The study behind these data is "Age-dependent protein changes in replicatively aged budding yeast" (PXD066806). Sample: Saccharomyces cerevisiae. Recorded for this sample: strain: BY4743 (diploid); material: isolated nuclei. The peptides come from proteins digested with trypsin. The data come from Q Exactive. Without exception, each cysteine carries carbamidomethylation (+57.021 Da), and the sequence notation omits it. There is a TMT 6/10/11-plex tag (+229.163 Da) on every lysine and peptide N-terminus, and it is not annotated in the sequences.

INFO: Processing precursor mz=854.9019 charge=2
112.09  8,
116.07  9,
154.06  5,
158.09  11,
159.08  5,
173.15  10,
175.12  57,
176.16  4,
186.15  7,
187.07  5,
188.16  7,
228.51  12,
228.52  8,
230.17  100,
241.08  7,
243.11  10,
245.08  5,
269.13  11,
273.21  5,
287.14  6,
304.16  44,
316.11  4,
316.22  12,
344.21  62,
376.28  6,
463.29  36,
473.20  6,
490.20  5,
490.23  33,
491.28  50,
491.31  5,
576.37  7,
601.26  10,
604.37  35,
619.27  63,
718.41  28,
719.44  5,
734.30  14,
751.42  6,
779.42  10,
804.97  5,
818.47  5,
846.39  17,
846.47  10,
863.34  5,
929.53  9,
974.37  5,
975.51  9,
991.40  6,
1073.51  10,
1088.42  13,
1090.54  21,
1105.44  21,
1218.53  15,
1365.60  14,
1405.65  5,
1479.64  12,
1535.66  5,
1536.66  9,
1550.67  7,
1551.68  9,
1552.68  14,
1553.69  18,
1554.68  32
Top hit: NFINQEDEGEER
ID confidence: high
Chemical formula: C68[13C]4H110N19[15N]O28; Theoretical neutral mass: 1707.7903 Da; Precursor mass error: -0.6 ppm; Intensity explained: 76%; Bond coverage: 10 of 11; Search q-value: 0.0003; Protein: DNA-directed RNA polymerase III subunit RPC9 (RPC17, P47076); Observed mass: 1707.789 Da
Ion assignments:
112.09  8 = imm(R-NH3),
116.07  9 = none,
154.06  5 = none,
158.09  11 = y1-NH3,
159.08  5 = internal EG-CO,
173.15  10 = none,
175.12  57 = y1,
176.16  4 = none,
186.15  7 = none,
187.07  5 = internal EG,
188.16  7 = none,
228.51  12 = none,
228.52  8 = none,
230.17  100 = whole tag,
241.08  7 = none,
243.11  10 = internal NQ,
245.08  5 = internal ED,
269.13  11 = none,
273.21  5 = none,
287.14  6 = y2-NH3,
304.16  44 = y2,
316.11  4 = internal EGE,
316.22  12 = a1,
344.21  62 = b1,
376.28  6 = none,
463.29  36 = a2,
473.20  6 = y4-NH3,
490.20  5 = none,
490.23  33 = y4,
491.28  50 = b2,
491.31  5 = none,
576.37  7 = a3,
601.26  10 = y5-H2O,
604.37  35 = b3,
619.27  63 = y5,
718.41  28 = b4,
719.44  5 = none,
734.30  14 = y6,
751.42  6 = none,
779.42  10 = none,
804.97  5 = none,
818.47  5 = a5,
846.39  17 = precursor-NH3 2+,
846.47  10 = b5,
863.34  5 = y7,
929.53  9 = none,
974.37  5 = y8-NH3,
975.51  9 = b6,
991.40  6 = y8,
1073.51  10 = b7-NH3,
1088.42  13 = y9-NH3,
1090.54  21 = b7,
1105.44  21 = y9,
1218.53  15 = y10,
1365.60  14 = y11,
1405.65  5 = b10,
1479.64  12 = none,
1535.66  5 = none,
1536.66  9 = none,
1550.67  7 = none,
1551.68  9 = none,
1552.68  14 = none,
1553.69  18 = none,
1554.68  32 = none